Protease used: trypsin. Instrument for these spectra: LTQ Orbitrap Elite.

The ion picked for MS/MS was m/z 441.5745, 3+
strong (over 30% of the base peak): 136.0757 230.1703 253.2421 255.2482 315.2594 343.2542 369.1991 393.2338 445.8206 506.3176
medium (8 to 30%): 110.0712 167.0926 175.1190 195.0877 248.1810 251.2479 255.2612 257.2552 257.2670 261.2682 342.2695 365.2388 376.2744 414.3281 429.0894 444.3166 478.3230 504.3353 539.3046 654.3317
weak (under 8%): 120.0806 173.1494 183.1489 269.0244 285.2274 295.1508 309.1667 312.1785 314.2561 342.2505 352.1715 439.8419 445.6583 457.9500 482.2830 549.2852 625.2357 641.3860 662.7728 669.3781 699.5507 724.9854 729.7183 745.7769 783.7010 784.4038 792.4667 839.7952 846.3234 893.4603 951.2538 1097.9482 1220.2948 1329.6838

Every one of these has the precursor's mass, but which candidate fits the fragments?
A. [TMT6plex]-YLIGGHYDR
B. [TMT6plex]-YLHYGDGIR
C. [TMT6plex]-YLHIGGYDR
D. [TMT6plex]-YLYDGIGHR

Selected: D, [TMT6plex]-YLYDGIGHR. Matches (b and y ions) = 3 for A, 3 for B, 3 for C and 10 for D.

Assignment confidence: 0.99
Marked peaks:
H immonium 110.07
Y immonium 136.08
y1 175.12
intact tag 230.17
y2-NH3 295.15
y2 312.18
y3-NH3 352.17
a1 365.24
y3 369.20
b1 393.23
a2 478.32
y4 482.28
b2 506.32
y5 539.30
a3 641.39
y6 654.33
b3 669.38
b4 784.40